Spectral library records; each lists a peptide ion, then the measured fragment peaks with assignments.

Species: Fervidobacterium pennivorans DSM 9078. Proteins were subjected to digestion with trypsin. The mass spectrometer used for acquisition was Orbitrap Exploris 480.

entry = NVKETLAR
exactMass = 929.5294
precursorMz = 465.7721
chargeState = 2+
m=120.081 h=183
m=127.087 h=49
m=129.102 h=999
m=130.086 h=54
m=136.075 h=29
m=141.065 h=20
m=141.102 h=90
m=147.113 h=154
m=158.092 h=33 = y1-17
m=159.076 h=24
m=169.097 h=134
m=175.119 h=187 = y1
m=186.124 h=848 = a2
m=197.092 h=23 = b2-17
m=204.133 h=34
m=205.097 h=92
m=209.092 h=26
m=214.119 h=90 = b2
m=226.118 h=94
m=226.536 h=99
m=226.568 h=124
m=228.171 h=34 = int(VK)
m=229.129 h=31 = y2-17
m=238.156 h=63
m=240.135 h=16 = int(KE-18)
m=243.145 h=30
m=244.128 h=97
m=246.156 h=28 = y2
m=258.145 h=19 = int(KE)
m=261.156 h=240
m=280.166 h=24
m=283.140 h=109
m=301.149 h=48
m=308.162 h=18
m=318.177 h=171
m=319.141 h=83
m=326.171 h=19
m=337.152 h=20
m=350.703 h=112 = y6-17^2
m=359.214 h=281 = y6^2
m=367.199 h=29
m=408.750 h=55 = y7^2
m=413.742 h=246
m=430.209 h=29
m=439.734 h=20
m=443.264 h=31 = y4-17
m=447.236 h=34
m=448.227 h=43
m=457.258 h=88 = p-17^2
m=460.287 h=291 = y4
m=471.254 h=30 = b4
m=531.267 h=52
m=571.320 h=49 = y5-18
m=572.312 h=35
m=589.330 h=639 = y5
m=605.306 h=17
m=683.362 h=18
m=688.396 h=18
m=699.411 h=19 = y6-18
m=700.400 h=57 = y6-17
m=701.395 h=21
m=717.424 h=856 = y6
m=816.490 h=45 = y7
m=843.387 h=16
END
Confidence in the match: 0.99